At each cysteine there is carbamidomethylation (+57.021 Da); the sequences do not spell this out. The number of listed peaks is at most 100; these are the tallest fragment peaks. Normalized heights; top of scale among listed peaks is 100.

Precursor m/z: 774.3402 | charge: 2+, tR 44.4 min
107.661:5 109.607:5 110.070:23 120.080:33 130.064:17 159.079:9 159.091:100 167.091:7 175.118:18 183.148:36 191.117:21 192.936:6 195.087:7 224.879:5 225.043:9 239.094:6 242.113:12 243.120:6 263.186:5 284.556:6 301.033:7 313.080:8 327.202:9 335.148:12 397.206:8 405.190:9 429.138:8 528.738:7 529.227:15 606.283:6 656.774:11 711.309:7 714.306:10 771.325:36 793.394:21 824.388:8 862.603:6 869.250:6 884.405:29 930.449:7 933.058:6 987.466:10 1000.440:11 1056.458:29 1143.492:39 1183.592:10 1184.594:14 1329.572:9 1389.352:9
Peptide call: FAWSGDLGGQGHCR
Confidence in the match: 99%
Other candidates: nothing close
Chemical formula: C66H94N22O20S | Theoretical neutral mass: 1546.6735 Da | Explained intensity: 59% | Bond coverage: 9 of 13 | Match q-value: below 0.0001 | Observed mass: 1546.666 Da
Assignments:
175.118  y(1)
335.148  y(2)
529.227  y(4)
714.306  y(6)
771.325  y(7)
884.405  y(8)
1056.458  y(10)
528.738  y(10)++
1143.492  y(11)
1329.572  y(12)
405.190  b(3)
656.774  y(12)-NH3++
191.117  a(2)
167.091  internal GH-CO
195.087  internal GH
110.070  immonium H
120.080  immonium F
159.091  immonium W

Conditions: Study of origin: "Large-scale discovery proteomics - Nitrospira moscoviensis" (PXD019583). The biological material was derived from Nitrospira moscoviensis. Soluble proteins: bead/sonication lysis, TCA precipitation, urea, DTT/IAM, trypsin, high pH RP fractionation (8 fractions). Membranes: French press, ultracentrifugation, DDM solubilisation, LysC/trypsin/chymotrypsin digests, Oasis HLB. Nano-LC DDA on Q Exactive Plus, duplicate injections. The peptides result from digestion with trypsin.